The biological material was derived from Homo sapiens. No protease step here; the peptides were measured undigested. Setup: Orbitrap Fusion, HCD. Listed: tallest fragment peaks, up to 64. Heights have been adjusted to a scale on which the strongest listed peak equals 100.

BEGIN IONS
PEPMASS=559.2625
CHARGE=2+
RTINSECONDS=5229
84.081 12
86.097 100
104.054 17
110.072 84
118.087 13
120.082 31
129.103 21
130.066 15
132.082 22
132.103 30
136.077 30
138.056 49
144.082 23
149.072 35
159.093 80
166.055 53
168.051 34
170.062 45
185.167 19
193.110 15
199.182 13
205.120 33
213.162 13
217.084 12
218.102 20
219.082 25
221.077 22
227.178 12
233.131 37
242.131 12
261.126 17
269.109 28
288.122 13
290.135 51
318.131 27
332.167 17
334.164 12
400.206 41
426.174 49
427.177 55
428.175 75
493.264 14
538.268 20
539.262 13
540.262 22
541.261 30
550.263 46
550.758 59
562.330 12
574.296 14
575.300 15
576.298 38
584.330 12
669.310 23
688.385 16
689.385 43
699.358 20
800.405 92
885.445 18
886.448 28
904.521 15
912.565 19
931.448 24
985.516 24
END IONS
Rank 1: WMTDAIHML
Posterior probability: 99%
Chemical formula: C50H76N12O13S2
Calculated mass: 1116.5096 Da
Precursor mass error: +0.7 ppm
Share of listed intensity explained: 36%
Cleavages seen: 6 of 8
Protein's organism: Homo sapiens
Fragment assignments:
86.097 → imm(L/I)
104.054 → imm(M)
110.072 → imm(H)
132.103 → y1
159.093 → imm(W)
288.122 → int(TDA)
290.135 → a2
318.131 → b2
400.206 → y3
550.263 → p-H2O++
550.758 → p-NH3++
584.330 → y5
699.358 → y6
800.405 → y7
931.448 → y8